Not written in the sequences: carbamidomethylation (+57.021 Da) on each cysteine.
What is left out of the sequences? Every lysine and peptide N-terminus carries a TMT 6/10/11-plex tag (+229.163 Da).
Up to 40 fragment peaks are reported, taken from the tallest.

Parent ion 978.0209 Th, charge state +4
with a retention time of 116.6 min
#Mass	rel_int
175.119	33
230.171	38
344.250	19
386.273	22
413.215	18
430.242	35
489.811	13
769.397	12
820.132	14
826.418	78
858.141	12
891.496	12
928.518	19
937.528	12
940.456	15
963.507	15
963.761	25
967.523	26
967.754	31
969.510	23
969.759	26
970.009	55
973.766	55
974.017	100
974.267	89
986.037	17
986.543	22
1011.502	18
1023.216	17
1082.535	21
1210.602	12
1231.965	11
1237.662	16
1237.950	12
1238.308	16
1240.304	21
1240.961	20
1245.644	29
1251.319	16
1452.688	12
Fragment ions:
974.017 precursor-NH3++++ M+1
974.267 precursor-NH3++++ M+2
826.418 y8
970.009 y16++
973.766 precursor-NH3++++
230.171 intact tag
430.242 y4
175.119 y1
1245.644 b32+++
986.543 b17++ M+1
386.273 b1
1082.535 y11
928.518 b16++
413.215 y4-NH3
1011.502 y10
986.037 b17++
940.456 y9
1210.602 y12
769.397 y7
1452.688 y14
Candidate: RGPARPRPAPAIGEAEDKENQQAANGPNQPSAR 90%
Modified residues: only the fixed ones | Formula: C158[13C]8H272N54[15N]2O53 | Intensity explained: 66% | Bond coverage: 12 of 32 | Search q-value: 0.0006 | From protein: Y-box-binding protein 3 (Ybx3, Q9JKB3) | Location: 283-315 | Order not fixed by the main ion series: G2-E16, K18-E19, N20-Q21, P27-Q29, P30-A32

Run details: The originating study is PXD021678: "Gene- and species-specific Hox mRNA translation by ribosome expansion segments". Species: Mus musculus. Cleavage enzyme: trypsin. Note that the data were acquired on LTQ Orbitrap Elite with HCD fragmentation.